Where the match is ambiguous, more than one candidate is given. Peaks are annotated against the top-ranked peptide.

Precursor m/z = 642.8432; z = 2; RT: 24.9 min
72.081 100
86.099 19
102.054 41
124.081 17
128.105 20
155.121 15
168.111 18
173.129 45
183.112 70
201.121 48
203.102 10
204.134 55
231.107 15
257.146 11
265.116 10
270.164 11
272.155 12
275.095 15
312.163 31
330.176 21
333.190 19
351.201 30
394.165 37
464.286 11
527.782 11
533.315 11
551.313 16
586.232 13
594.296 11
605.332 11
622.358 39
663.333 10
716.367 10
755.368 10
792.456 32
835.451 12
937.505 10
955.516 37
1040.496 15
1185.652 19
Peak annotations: 204.134: y2, 351.201: y3, 464.286: y4, 551.313: y5, 622.358: y6, 792.456: y8, 955.516: y9, 1185.652: y11, 201.121: b2, 330.176: b3, 663.333: b6, 333.190: y3-H2O, 533.315: y5-H2O, 605.332: y6-NH3, 937.505: y9-H2O, 183.112: b2-H2O, 312.163: b3-H2O, 716.367: b7-H2O, 173.129: a2, 272.155: internal IAS, 394.165: internal TEY, 72.081: Imm-V, 86.099: Imm-L/I, 102.054: Imm-E
Plausible peptides:
1. VTEYGIASLFGK, very high, 99%
Modified residues: none
Formula: C60H93N13O18
Calculated mass: 1283.6762 Da
Precursor error: -3.3 ppm
Matched intensity: 77%
Backbone bonds with an ion: 9 of 11
Protein's organism: Apis mellifera
Peptide ends: one end was not made by the enzyme
Stretches of unproven order: G5-I6, G11-K12

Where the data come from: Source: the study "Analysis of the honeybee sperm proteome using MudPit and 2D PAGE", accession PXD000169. The sample was sourced from Apis mellifera. The study catalogues the proteins of honeybee sperm. Sperm was separated from seminal fluid of pooled ejaculates from sexually mature males and analysed by 2D PAGE with LC-MS of spots and by gel-free MudPIT. The sample: material: sperm; time: adult male, 2-3 weeks after emergence; method: MudPIT, strong cation exchange then C18, Agilent QTOF. Proteolytic enzyme: trypsin.